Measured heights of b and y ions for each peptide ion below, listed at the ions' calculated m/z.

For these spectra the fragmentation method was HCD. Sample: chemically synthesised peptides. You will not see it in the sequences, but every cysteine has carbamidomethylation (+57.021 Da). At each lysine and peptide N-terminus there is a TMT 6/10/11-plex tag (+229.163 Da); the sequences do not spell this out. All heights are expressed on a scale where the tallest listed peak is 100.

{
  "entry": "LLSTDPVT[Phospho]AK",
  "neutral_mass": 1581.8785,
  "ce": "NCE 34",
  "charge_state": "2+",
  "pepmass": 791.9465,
  "mz_array": [343.254, 376.276, 447.313, 456.338, 543.370, 644.418, 759.445, 824.448, 856.498],
  "intensity_array": [66, 62, 35, 38, 17, 9, 100, 5, 5],
  "ann": ["b1", "y1", "y2", "b2", "b3", "b4", "b5", "y5", "b6"]
}

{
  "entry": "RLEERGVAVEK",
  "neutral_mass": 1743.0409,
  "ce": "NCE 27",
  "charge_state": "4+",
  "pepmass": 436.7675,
  "mz_array": [193.639, 302.697, 305.185, 314.703, 324.193, 357.215, 376.276, 380.894, 413.917, 456.931, 457.274, 494.311, 505.318, 535.319, 558.832, 570.838, 604.387, 620.372, 675.424, 679.896, 684.893],
  "intensity_array": [10, 8, 11, 9, 6, 7, 62, 35, 40, 33, 26, 5, 100, 5, 10, 16, 19, 11, 5, 6, 8],
  "ann": ["b1^2", "y3^2", "b5^3", "b3^2", "b6^3", "b7^3", "y1", "b8^3", "b9^3", "b10^3", "b5^2", "y7^2", "y2", "b7^2", "y8^2", "b8^2", "y3", "b9^2", "y4", "y10^2", "b10^2"]
}

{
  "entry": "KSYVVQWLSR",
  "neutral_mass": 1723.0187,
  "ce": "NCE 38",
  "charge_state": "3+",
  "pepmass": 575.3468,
  "mz_array": [175.119, 262.151, 294.218, 337.734, 375.235, 419.265, 468.800, 518.334, 561.314, 582.363, 675.403, 689.373, 731.945, 775.461, 788.441, 837.523, 887.510, 936.592, 1035.660, 1050.573, 1137.605, 1163.719],
  "intensity_array": [30, 6, 9, 14, 6, 40, 34, 33, 12, 100, 21, 15, 8, 12, 18, 3, 11, 3, 4, 3, 9, 3],
  "ann": ["y1", "y2", "b1^2", "b2^2", "y3", "b3^2", "b4^2", "b5^2", "y4", "b6^2", "b7^2", "y5", "b8^2", "b9^2", "y6", "b3", "y7", "b4", "b5", "y8", "y9", "b6"]
}

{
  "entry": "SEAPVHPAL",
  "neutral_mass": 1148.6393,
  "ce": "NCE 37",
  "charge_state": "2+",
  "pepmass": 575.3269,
  "mz_array": [132.102, 203.139, 300.192, 317.202, 425.735, 437.251, 446.245, 474.261, 509.780, 517.282, 614.335, 713.403, 850.462],
  "intensity_array": [1, 11, 57, 4, 23, 3, 21, 5, 5, 53, 26, 100, 22],
  "ann": ["y1", "y2", "y3", "b1", "b6^2", "y4", "b2", "b7^2", "b8^2", "b3", "b4", "b5", "b6"]
}

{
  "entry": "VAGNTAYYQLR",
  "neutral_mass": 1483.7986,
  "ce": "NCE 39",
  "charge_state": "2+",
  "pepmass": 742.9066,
  "mz_array": [175.119, 288.203, 329.239, 400.276, 416.262, 457.297, 571.340, 579.325, 672.388, 743.425, 813.425, 906.488, 914.473, 1028.516, 1069.552, 1085.537, 1156.575, 1197.610],
  "intensity_array": [31, 5, 30, 13, 4, 6, 8, 4, 15, 100, 5, 23, 4, 2, 7, 11, 26, 5],
  "ann": ["y1", "y2", "b1", "b2", "y3", "b3", "b4", "y4", "b5", "b6", "y6", "b7", "y7", "y8", "b8", "y9", "y10", "b9"]
}

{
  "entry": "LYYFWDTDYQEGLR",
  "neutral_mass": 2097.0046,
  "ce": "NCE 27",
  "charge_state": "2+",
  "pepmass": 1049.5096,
  "mz_array": [175.119, 288.203, 343.254, 345.224, 474.267, 506.318, 602.326, 669.381, 765.389, 816.449, 880.416, 981.464, 1002.529, 1096.491, 1117.556, 1218.603, 1282.570, 1333.630, 1429.638, 1496.694, 1592.702, 1753.795, 1755.765],
  "intensity_array": [17, 2, 64, 37, 6, 51, 4, 46, 100, 36, 6, 65, 16, 16, 48, 4, 17, 37, 14, 4, 9, 2, 4],
  "ann": ["y1", "y2", "b1", "y3", "y4", "b2", "y5", "b3", "y6", "b4", "y7", "y8", "b5", "y9", "b6", "b7", "y10", "b8", "y11", "b9", "y12", "b11", "y13"]
}

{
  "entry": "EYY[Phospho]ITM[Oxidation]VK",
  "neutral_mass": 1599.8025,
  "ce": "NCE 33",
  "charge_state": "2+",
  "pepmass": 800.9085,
  "mz_array": [359.213, 376.276, 475.344, 522.276, 622.380, 723.427, 765.306, 836.511, 878.390, 979.438, 1079.541, 1126.473, 1225.541, 1242.604],
  "intensity_array": [99, 100, 39, 38, 11, 16, 39, 8, 38, 14, 4, 8, 14, 11],
  "ann": ["b1", "y1", "y2", "b2", "y3", "y4", "b3", "y5", "b4", "b5", "y6", "b6", "b7", "y7"]
}

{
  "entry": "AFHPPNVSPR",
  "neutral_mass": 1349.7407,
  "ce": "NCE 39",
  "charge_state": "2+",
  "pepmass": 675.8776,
  "mz_array": [175.119, 272.172, 301.207, 335.188, 359.204, 383.714, 447.245, 448.276, 458.272, 496.779, 540.295, 572.315, 585.335, 669.368, 682.387, 766.421, 893.483, 903.480, 1050.548],
  "intensity_array": [13, 12, 55, 2, 6, 8, 10, 68, 5, 4, 3, 2, 63, 17, 3, 100, 3, 19, 12],
  "ann": ["y1", "y2", "b1", "y6^2", "y3", "y7^2", "b6^2", "b2", "y4", "b7^2", "b8^2", "y5", "b3", "y6", "b4", "y7", "b6", "y8", "y9"]
}

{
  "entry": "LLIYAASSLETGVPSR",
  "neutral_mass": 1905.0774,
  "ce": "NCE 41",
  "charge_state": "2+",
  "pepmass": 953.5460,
  "mz_array": [175.119, 262.151, 343.254, 359.204, 456.338, 458.272, 515.294, 569.422, 616.341, 732.486, 745.384, 803.523, 858.468, 874.560, 945.500, 961.592, 1032.532, 1048.624, 1103.569, 1174.606, 1290.751, 1337.670, 1450.754, 1563.838],
  "intensity_array": [25, 2, 100, 25, 79, 5, 8, 40, 21, 23, 4, 16, 4, 8, 4, 4, 7, 2, 9, 14, 2, 19, 12, 9],
  "ann": ["y1", "y2", "b1", "y3", "b2", "y4", "y5", "b3", "y6", "b4", "y7", "b5", "y8", "b6", "y9", "b7", "y10", "b8", "y11", "y12", "b10", "y13", "y14", "y15"]
}

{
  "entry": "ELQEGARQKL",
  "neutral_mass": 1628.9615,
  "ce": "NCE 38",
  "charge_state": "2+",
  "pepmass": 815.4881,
  "mz_array": [359.213, 451.293, 472.297, 489.360, 507.283, 515.814, 579.843, 600.355, 617.418, 636.385, 729.398, 749.941, 857.457, 901.578, 1030.621, 1158.679, 1271.763],
  "intensity_array": [100, 35, 47, 19, 13, 10, 11, 42, 36, 64, 60, 48, 11, 68, 27, 38, 44],
  "ann": ["b1", "y6^2", "b2", "y2", "b7^2", "y7^2", "y8^2", "b3", "y3", "y9^2", "b4", "b9^2", "b6", "y6", "y7", "y8", "y9"]
}

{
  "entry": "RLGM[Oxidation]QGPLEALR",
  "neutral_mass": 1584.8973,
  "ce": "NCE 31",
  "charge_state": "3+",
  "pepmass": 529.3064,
  "mz_array": [175.119, 193.639, 250.181, 278.692, 288.203, 349.713, 352.210, 359.240, 378.224, 386.271, 416.239, 444.750, 488.283, 549.818, 556.377, 601.367, 614.339, 649.858, 698.420, 703.412, 706.400, 755.441, 883.500, 888.492, 1298.709],
  "intensity_array": [100, 10, 2, 4, 5, 33, 13, 58, 10, 2, 11, 21, 33, 17, 2, 23, 83, 79, 72, 2, 32, 61, 17, 2, 3],
  "ann": ["y1", "b1^2", "b2^2", "b3^2", "y2", "y6^2", "b4^2", "y3", "y7^2", "b1", "b5^2", "b6^2", "y4", "b8^2", "b3", "y5", "b9^2", "b10^2", "y6", "b4", "b11^2", "y7", "y8", "b6", "b10"]
}